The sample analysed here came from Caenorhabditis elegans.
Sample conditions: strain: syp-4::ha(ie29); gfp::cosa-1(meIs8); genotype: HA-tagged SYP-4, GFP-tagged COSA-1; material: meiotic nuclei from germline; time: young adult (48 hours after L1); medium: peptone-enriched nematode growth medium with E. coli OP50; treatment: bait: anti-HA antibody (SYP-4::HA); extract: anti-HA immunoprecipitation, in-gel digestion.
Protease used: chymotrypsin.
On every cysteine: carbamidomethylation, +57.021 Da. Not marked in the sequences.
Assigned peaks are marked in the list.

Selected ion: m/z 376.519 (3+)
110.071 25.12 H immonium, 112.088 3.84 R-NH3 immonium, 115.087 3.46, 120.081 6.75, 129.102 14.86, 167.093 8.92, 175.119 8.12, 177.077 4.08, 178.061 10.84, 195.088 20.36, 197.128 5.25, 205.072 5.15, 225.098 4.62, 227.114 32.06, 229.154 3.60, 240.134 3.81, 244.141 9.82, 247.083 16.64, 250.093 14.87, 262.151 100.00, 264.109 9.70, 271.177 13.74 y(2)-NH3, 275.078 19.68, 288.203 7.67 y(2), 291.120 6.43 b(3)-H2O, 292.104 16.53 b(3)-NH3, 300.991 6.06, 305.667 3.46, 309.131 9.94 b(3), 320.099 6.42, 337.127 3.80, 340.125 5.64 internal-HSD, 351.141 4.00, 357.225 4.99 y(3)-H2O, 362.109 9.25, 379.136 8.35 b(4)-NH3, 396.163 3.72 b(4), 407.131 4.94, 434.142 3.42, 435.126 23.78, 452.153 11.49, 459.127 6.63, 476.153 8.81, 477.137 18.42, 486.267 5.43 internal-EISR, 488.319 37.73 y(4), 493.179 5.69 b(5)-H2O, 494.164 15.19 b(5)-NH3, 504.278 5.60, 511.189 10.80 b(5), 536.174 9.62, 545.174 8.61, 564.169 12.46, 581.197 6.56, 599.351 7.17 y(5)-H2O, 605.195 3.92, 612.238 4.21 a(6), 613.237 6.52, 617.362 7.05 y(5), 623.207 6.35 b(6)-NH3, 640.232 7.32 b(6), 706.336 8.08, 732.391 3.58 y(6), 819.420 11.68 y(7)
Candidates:
#1 NGHSDEISRL (confidence 0.99)
PTMs: none
Intensity explained: 32%
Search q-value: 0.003
Protein: Pre-rRNA-processing protein pro-1 (pro-1, Q22006)
Neutral mass: 1126.535 Da